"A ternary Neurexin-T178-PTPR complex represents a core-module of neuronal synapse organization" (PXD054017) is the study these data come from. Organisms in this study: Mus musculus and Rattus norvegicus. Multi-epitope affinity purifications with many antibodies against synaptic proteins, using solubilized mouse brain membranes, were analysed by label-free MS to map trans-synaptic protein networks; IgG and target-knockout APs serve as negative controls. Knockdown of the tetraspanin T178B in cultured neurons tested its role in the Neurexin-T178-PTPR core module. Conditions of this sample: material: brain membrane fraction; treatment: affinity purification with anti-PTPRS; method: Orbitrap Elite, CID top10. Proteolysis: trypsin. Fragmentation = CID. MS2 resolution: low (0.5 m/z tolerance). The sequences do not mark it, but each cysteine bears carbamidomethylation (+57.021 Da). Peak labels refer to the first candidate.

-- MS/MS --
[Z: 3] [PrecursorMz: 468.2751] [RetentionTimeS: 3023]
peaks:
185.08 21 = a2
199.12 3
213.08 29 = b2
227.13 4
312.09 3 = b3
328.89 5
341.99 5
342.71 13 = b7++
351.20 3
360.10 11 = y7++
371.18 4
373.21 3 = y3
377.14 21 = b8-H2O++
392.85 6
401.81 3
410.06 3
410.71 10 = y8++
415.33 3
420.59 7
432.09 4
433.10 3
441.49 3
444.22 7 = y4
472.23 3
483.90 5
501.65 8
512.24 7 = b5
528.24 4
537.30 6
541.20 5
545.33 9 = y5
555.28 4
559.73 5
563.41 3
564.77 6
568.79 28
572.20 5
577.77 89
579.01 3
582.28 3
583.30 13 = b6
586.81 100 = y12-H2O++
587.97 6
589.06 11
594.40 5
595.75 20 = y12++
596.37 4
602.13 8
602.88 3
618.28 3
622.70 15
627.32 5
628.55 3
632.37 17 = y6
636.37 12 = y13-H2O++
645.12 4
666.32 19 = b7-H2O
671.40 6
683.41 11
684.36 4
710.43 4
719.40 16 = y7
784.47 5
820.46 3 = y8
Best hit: IVVAEATSSTALLK (99%)
PTMs: none
Precursor mass error: -3.1 ppm
Intensity explained: 50%
Protein: Leucine-rich repeat and fibronectin type-III domain-containing protein 5 (Lrfn5, Q8BXA0)
Taxon: Mus musculus
Neutral mass: 1401.803 Da